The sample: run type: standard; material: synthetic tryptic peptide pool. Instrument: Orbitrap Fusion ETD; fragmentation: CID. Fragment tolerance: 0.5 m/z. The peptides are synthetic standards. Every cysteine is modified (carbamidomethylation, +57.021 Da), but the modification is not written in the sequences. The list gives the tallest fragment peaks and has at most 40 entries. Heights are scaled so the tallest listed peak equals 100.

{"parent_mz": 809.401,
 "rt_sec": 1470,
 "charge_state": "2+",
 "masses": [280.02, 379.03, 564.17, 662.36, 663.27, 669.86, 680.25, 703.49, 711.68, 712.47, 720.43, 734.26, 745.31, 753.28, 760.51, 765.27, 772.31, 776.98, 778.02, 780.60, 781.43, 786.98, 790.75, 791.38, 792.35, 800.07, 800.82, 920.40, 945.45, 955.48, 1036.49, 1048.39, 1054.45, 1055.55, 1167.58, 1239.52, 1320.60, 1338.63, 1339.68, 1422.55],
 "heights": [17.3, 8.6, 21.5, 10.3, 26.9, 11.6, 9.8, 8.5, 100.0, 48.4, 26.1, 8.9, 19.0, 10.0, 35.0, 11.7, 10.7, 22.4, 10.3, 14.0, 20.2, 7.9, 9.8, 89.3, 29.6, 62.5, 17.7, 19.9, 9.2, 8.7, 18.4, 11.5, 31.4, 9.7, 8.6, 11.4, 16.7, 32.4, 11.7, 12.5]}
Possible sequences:
#1 EKAQLQEQVGQVTC [very high]
PTMs: only the fixed ones
Chemical formula: C66H112N20O25S
Theoretical neutral mass: 1616.7828 Da
Bonds covered: 9 of 13
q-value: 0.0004
Cleavage: one end was not made by the enzyme
Residues whose order the peaks leave open: K2-L5, G10-Q11
Peak identities: 791.38 -> y7, 800.07 -> prec-H2O^2, 1338.63 -> b12, 1054.45 -> b9, 792.35 -> y7 13C, 663.27 -> y6, 720.43 -> b13^2, 564.17 -> y5, 920.40 -> y8, 745.31 -> y13^2, 1036.49 -> b9-H2O, 280.02 -> y2, 1320.60 -> b12-H2O, 1339.68 -> b12 13C, 669.86 -> b12^2, 1048.39 -> y9, 1239.52 -> b11, 680.25 -> b6-H2O, 1055.55 -> b9 13C, 955.48 -> b8, 379.03 -> y3